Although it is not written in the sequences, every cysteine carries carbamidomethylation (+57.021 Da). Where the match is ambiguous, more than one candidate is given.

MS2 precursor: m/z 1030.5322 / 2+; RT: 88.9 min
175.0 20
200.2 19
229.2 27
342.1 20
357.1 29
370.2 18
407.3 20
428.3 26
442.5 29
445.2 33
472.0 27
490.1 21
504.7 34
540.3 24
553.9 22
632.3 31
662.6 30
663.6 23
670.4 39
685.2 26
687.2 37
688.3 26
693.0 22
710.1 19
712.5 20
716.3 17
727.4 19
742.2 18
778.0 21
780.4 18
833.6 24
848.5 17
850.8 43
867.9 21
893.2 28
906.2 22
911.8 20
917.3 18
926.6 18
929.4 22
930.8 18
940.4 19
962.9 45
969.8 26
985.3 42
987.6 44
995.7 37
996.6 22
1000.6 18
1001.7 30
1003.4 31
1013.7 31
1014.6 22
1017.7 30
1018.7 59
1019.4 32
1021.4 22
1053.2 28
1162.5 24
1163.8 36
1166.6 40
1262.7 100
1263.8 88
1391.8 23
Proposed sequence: LDEAGALQPFGQVAFAAAAGR
Posterior probability: 0.90
Mods: none
Chemical formula: C92H142N26O28
Error: +0.6 ppm
Backbone bonds with an ion: 7 of 20
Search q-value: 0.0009
Precursor neutral mass: 2059.050 Da
Peaks accounted for: y1 at 175.0, b2 at 229.2, y4-NH3 at 357.1, y5-NH3 at 428.3, y5 at 445.2, y13^2 at 632.3, b7 at 670.4, y8-H2O at 716.3, b8-H2O at 780.4, y9 at 833.6, y11 at 1018.7, p-H2O^2 at 1021.4, y13 at 1262.7, y13 M+1 at 1263.8

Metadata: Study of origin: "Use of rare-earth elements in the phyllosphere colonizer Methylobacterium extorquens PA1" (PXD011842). The sample is from Methylorubrum extorquens PA1. Proteins were proteolysed with trypsin. Instrument: Orbitrap Fusion (fragmentation by HCD). Fragments were measured at unit resolution, so match them within 0.5 m/z.